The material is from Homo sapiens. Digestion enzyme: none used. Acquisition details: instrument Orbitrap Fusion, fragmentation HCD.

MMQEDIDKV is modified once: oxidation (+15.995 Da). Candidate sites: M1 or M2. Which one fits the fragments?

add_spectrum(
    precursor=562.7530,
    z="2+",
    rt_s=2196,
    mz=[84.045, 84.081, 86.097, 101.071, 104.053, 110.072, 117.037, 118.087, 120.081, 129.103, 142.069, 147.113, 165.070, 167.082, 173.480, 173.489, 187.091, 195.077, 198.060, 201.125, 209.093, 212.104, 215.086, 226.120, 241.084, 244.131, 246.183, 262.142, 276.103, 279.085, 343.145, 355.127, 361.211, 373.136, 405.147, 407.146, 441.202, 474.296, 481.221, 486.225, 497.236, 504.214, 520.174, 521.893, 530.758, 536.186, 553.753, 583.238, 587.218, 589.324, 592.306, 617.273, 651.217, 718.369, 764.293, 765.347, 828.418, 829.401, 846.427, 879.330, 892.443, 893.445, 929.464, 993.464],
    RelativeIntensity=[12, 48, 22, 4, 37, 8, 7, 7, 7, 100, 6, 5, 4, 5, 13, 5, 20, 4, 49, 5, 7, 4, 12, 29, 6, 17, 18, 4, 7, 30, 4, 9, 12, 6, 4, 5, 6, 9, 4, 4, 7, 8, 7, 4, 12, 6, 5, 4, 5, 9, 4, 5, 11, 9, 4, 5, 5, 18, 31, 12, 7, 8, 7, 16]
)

Modification site M2, peptide MM[Oxidation]QEDIDKV. It is M2, and not M1, that fits y8++ at 497.236 and y8 at 993.464.

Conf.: 0.95
What each peak is:
ion	m/z
imm. K-NH3	84.08
imm. M	104.05
y7	846.43
b2	279.09
imm. L/I	86.10
y7-NH3	829.40
y2	246.18
y8	993.46
b2-CH4SO	215.09
y3	361.21
precursor-CH4SO++	530.76
b7	879.33
imm. E-H2O	84.05
b5	651.22
internal-QED-H2O	355.13
y5	589.32
y6	718.37
y4	474.30
b8++	504.21
y8-CH4SO	929.46
internal-M[Oxidation]QED	520.17
y1	118.09
y8++	497.24
b4	536.19
internal-QED	373.14
y7-H2O	828.42
b3	407.15
precursor-H2O++	553.75
b5-CH4SO	587.22
b3-CH4SO	343.15
internal-QEDI	486.23
imm. Q	101.07
internal-M[Oxidation]QE	405.15